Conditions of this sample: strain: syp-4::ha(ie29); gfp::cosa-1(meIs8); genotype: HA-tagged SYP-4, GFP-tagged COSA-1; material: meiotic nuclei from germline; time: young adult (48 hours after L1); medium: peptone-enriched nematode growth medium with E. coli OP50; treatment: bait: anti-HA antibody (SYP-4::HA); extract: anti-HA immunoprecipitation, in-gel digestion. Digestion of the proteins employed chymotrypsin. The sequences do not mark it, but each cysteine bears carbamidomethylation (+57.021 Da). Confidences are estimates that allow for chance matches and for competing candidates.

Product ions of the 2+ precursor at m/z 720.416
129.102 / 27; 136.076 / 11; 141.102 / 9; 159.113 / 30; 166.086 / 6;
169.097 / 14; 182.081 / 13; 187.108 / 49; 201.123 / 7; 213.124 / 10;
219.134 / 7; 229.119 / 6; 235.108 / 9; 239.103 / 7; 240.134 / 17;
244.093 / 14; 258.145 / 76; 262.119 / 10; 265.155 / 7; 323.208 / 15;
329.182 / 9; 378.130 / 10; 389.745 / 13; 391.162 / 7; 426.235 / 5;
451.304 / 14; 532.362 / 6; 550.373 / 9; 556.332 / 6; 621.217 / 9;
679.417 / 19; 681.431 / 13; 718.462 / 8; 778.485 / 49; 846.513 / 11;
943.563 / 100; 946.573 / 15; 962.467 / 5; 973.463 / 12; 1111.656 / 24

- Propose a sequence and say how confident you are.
  SVAAPAPPKKVEVF
Estimated probability: 0.99

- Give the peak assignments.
  166.086 = y1; 265.155 = y2; 846.513 = y7; 943.563 = y8; 1111.656 = y10; 556.332 = y10²⁺; 187.108 = b2; 258.145 = b3; 329.182 = b4; 426.235 = b5; 169.097 = b2-H2O; 240.134 = b3-H2O; 159.113 = a2; 201.123 = internal VE-CO; 229.119 = internal VE; 323.208 = internal PPK; 451.304 = internal PPKK; 550.373 = internal PPKKV; 679.417 = internal PPKKVE; 681.431 = internal PKKVEV

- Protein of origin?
  NADH-ubiquinone oxidoreductase 75 kDa subunit, mitochondrial (nuo-5, Q9N4Y8), residues 22 to 35.

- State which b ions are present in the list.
  b2, b3, b4 and b5.